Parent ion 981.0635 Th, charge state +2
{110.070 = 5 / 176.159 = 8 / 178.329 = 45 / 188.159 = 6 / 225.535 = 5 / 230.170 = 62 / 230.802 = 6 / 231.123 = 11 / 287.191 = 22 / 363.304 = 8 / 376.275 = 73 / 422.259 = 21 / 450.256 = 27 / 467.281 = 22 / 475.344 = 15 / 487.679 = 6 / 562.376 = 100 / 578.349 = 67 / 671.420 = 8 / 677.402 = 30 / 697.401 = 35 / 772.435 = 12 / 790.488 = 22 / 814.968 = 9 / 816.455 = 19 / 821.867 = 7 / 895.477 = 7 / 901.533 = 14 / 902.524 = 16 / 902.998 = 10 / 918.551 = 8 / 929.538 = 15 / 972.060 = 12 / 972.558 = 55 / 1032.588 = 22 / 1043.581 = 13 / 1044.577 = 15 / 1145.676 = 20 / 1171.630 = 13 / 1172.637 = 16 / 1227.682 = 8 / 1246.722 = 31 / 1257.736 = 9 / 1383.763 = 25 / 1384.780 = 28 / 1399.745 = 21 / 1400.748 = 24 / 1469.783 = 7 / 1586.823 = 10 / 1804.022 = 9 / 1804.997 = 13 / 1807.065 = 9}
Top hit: GYK(tmt)HTLNQIDSVK(tmt) - 99%
Precursor error: -1.2 ppm; Intensity explained: 64%; Bonds covered: 10 of 12; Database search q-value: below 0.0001; Protein match: Alpha-2-HS-glycoprotein (AHSG, P12763); Position in protein: 55-67; Measured neutral mass: 1960.112 Da; Stretches of unproven order: G1-K3
Assignments:
* 110.070 = imm(H)
* 230.170 = whole tag
* 376.275 = y1
* 475.344 = y2
* 562.376 = y3
* 578.349 = b3
* 677.402 = y4
* 697.401 = b4-18
* 790.488 = y5
* 816.455 = b5
* 918.551 = y6
* 929.538 = b6
* 972.060 = parent-18^2
* 972.558 = parent-17^2
* 1032.588 = y7
* 1043.581 = b7
* 1044.577 = b7 isotope
* 1145.676 = y8
* 1171.630 = b8
* 1172.637 = b8 isotope
* 1246.722 = y9
* 1399.745 = b10
* 1400.748 = b10 isotope

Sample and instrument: Sample organism: Homo sapiens. The sample: material: cultured cells. Protein cleavage by trypsin. Spectra were recorded on Orbitrap Fusion Lumos using HCD fragmentation.